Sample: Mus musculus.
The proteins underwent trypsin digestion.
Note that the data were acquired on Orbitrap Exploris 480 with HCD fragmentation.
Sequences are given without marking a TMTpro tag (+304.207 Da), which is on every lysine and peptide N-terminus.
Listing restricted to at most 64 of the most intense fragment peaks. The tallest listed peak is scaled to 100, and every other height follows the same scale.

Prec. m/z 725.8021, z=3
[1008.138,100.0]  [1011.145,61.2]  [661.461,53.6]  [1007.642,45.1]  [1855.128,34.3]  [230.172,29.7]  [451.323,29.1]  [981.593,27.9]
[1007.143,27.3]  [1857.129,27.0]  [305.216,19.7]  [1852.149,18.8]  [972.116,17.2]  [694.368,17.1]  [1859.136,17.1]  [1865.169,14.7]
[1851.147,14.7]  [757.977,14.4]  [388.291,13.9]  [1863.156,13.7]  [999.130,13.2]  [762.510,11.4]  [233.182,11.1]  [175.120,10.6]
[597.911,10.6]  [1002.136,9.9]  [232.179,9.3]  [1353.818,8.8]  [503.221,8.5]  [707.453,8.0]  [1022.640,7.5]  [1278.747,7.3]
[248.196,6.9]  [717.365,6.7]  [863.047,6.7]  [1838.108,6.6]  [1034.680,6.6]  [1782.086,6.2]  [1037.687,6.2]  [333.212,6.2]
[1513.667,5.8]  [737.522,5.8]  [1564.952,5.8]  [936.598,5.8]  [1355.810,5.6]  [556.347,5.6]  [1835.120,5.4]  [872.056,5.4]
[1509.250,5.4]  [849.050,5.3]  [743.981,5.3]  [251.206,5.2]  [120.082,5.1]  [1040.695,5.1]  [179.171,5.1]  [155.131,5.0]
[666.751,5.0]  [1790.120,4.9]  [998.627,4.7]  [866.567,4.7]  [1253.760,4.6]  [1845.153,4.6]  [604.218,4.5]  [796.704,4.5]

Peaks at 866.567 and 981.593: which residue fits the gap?
Difference 115.026, in line with aspartate (D) (residue mass 115.027).

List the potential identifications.
KEDKTPLK
Est. probability: 98%

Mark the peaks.
305.22 [cleaved tag], 451.32 [y1], 597.91 [y5++], 661.46 [y3], 707.45 [b4++], 737.52 [b1], 757.98 [b5++], 762.51 [y4], 863.05 [b7++], 866.57 [b2], 981.59 [b3]

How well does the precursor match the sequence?
Referenced to the computed m/z of 725.8000, the error is +2.9 ppm.

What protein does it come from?
Microtubule-associated protein 1B (Map1b, P14873), residues 661 to 668.

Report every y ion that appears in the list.
y1, y3, y4 and y5.

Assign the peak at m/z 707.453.
At m/z 707.453: b4++, corresponding to the first 4 residues (KEDK), charge 2+.